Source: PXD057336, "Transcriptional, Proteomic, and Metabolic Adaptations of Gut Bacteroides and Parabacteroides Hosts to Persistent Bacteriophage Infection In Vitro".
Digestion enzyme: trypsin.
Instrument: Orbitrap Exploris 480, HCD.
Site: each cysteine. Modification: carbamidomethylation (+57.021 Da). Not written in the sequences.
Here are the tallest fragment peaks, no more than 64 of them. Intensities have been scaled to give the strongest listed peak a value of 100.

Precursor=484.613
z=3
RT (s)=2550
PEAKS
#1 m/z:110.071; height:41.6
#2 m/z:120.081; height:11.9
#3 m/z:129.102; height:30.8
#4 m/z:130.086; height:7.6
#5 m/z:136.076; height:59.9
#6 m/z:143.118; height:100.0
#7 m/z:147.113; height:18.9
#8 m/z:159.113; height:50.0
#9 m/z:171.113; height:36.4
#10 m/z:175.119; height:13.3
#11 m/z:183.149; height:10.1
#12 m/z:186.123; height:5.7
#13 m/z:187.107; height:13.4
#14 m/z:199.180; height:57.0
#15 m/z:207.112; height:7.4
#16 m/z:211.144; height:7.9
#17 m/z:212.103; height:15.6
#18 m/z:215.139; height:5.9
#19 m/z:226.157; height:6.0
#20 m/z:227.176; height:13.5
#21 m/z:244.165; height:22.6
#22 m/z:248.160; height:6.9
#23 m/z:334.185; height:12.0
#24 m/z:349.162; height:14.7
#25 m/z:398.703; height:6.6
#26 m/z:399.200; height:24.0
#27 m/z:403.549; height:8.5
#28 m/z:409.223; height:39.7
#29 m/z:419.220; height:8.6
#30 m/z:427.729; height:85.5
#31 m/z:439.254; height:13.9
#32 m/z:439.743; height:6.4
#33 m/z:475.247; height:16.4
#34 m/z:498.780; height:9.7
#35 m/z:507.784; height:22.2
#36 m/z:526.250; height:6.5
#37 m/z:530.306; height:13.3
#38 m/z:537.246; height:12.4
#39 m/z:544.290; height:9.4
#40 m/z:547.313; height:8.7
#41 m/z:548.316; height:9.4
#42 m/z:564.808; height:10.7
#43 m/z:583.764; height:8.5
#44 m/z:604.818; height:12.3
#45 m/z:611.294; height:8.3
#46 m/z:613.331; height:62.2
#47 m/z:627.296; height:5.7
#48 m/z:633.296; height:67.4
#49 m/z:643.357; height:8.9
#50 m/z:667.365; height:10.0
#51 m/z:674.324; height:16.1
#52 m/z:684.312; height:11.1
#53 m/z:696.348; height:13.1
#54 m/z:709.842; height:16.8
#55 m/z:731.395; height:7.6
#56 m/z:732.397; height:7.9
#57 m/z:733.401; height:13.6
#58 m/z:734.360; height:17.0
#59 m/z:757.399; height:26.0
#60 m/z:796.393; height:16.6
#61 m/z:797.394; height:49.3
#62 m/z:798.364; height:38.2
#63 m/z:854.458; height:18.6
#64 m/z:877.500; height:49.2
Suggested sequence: LLPNHPIHGGQLR
Estimated confidence: 0.99
Next best: none in contention
Modifications: none | Calculated mass: 1450.8157 Da | Explained intensity: 28% | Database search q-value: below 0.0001 | Neutral mass: 1450.817 Da | Residues the ladder does not order: P6-I7, G9-L12
Annotation: 110.071: immonium H, 175.119: y1, 199.180: a2, 227.176: b2, 334.185: y6++, 349.162: internal PNH, 409.223: y11+++, 439.254: y8++, 507.784: y9++, 530.306: y5, 564.808: y10++, 604.818: y11-NH3++, 613.331: y11++, 667.365: y6, 877.500: y8